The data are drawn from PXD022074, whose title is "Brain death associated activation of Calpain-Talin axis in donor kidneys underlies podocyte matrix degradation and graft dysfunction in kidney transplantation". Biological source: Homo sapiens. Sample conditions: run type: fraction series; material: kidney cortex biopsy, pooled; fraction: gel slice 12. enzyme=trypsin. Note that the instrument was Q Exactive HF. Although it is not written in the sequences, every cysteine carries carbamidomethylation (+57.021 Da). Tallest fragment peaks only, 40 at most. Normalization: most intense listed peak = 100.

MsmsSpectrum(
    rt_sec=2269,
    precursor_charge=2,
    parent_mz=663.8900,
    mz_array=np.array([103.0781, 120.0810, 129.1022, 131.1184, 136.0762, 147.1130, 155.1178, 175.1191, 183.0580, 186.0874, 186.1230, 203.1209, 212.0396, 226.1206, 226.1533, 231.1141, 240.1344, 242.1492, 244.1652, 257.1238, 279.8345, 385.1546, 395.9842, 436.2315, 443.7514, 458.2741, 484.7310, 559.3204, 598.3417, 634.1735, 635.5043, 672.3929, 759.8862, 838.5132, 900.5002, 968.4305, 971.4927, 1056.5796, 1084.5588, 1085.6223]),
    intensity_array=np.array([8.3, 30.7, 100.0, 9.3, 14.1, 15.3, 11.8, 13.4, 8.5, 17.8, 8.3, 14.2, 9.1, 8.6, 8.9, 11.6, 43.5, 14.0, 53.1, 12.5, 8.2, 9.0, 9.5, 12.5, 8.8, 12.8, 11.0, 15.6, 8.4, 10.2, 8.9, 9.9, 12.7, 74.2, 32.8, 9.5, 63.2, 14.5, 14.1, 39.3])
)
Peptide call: IQGKDLLTPVSR (prob. 99%)
Modifications: none | Molecular formula: C58H103N17O18 | Protein: Alpha-ketoglutarate-dependent dioxygenase FTO (FTO, Q9C0B1) | Organism: Homo sapiens | Measured neutral mass: 1325.765 Da | Residues whose order the peaks leave open: I1-Q2, G3-K4, D5-L6, P9-S11
Explained peaks: [(175.1191, "y1"), (458.2741, "y4"), (559.3204, "y5"), (672.3929, "y6"), (900.5002, "y8"), (1085.6223, "y10"), (242.1492, "b2"), (598.3417, "y11-H2O++")]